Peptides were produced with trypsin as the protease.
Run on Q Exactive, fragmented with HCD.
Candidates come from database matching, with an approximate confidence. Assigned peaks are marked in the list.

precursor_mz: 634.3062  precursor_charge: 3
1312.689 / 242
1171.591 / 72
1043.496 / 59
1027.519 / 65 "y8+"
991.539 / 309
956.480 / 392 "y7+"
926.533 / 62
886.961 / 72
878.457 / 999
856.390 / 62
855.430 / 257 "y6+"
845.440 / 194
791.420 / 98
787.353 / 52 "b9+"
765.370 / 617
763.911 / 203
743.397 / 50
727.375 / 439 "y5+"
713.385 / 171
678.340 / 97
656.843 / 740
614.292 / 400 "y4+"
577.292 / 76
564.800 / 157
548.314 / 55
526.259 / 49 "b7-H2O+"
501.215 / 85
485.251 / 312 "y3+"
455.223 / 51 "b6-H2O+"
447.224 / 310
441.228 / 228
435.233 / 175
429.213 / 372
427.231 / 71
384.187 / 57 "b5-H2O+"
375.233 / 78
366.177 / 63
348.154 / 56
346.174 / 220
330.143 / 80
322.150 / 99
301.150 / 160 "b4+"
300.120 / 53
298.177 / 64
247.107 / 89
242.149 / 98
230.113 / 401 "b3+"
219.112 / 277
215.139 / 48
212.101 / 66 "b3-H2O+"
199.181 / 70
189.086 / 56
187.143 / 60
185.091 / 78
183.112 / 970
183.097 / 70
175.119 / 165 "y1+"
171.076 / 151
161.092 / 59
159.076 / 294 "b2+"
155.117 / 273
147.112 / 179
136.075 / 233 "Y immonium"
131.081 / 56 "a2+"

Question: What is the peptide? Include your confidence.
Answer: TGAATAAENSATQLEFYR (99%)

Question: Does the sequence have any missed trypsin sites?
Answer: The peptide contains none.

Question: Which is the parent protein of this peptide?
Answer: mRNA-decapping enzyme subunit 1 (DCP1, Q12517), residues 2 to 19.